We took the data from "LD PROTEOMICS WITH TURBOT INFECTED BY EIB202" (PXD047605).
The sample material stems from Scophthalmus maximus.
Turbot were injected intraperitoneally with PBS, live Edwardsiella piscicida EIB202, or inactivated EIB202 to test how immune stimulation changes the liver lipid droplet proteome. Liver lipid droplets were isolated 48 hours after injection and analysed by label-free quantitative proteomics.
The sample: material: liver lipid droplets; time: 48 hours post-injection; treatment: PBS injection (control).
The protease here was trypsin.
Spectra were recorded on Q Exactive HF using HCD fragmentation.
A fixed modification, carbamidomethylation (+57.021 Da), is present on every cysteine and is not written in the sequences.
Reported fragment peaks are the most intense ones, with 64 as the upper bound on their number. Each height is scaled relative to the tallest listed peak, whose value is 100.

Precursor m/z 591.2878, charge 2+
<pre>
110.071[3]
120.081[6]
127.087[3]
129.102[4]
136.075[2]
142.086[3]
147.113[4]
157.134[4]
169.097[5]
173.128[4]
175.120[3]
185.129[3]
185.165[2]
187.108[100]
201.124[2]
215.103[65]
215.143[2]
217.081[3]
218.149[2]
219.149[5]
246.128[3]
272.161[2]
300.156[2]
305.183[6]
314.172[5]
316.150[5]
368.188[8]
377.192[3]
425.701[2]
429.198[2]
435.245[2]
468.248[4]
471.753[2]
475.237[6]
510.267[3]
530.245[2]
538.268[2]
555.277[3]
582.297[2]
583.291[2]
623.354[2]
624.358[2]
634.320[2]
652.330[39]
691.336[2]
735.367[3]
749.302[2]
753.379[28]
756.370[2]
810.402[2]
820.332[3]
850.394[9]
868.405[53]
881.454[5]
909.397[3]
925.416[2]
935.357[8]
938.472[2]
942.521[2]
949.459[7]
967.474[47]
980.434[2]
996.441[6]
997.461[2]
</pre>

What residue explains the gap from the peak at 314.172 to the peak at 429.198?
Subtraction gives 115.026, which matches the residue mass of aspartate (D) (115.027).

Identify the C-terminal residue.
It is lysine (K).

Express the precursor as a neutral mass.
1180.561 Da [(m/z − 1.00728) × 2].

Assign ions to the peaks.
187.108 → a2
215.103 → b2
868.405 → y8
967.474 → y9
652.330 → y6
753.379 → y7
850.394 → y8-H2O
368.188 → y7-H2O^2
949.459 → y9-H2O
305.183 → y3
475.237 → y9-H2O^2
316.150 → internal VDT
314.172 → b3
129.102 → y1-H2O
147.113 → y1
468.248 → y4
377.192 → y7^2
555.277 → y5
217.081 → internal DT
735.367 → y7-H2O
425.701 → y8-H2O^2
201.124 → y2-NH3
136.075 → immonium Y
429.198 → b4
634.320 → y6-H2O
530.245 → b5
218.149 → y2

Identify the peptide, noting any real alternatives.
{"DVVDTPSYSAK": "confident, 99%"}

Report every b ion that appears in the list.
b2, b3, b4 and b5.

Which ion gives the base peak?
The peak at m/z 187.108 comes from a2, that is, the first 2 residues (DV), charge 1+, minus CO.